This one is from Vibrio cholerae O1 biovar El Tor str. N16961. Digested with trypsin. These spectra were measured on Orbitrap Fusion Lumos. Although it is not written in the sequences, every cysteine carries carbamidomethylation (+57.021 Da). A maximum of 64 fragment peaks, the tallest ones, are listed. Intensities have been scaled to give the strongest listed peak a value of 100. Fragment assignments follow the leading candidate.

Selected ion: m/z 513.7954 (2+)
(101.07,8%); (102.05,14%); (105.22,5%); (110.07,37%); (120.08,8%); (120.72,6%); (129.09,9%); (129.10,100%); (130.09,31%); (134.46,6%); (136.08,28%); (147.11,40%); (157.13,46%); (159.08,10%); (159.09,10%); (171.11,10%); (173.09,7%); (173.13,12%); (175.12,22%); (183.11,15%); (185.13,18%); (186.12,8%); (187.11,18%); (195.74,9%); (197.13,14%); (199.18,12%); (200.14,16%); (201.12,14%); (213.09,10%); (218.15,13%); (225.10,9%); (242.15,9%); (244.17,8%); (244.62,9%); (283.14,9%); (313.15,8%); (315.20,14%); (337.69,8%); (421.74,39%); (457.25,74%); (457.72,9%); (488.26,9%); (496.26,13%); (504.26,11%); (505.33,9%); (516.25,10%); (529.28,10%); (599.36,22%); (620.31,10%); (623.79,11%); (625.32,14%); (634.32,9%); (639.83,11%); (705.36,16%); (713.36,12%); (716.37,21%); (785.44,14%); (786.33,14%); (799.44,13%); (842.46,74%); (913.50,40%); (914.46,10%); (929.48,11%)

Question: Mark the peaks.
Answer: 129.10 = y1-H2O, 457.25 = y8²⁺, 842.46 = y7, 157.13 = a2, 147.11 = y1, 913.50 = y8, 421.74 = y7²⁺, 130.09 = y1-NH3, 599.36 = y5, 185.13 = b2, 200.14 = y2-H2O, 201.12 = y2-NH3, 315.20 = y3, 785.44 = y6, 218.15 = y2, 159.09 = W immonium, 242.15 = b3, 101.07 = Q immonium

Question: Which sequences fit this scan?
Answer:
1. IAGWQRPAK [secure]

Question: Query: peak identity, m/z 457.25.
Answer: The m/z 457.25 peak is y8²⁺, meaning the last 8 residues (AGWQRPAK), charge 2+.

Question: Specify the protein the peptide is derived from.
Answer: Bifunctional protein GlmU (glmU, Q9KNH7), residues 443 to 451.

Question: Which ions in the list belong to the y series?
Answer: y1, y2, y3, y5, y6, y7 and y8.

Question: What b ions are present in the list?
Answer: b2 and b3.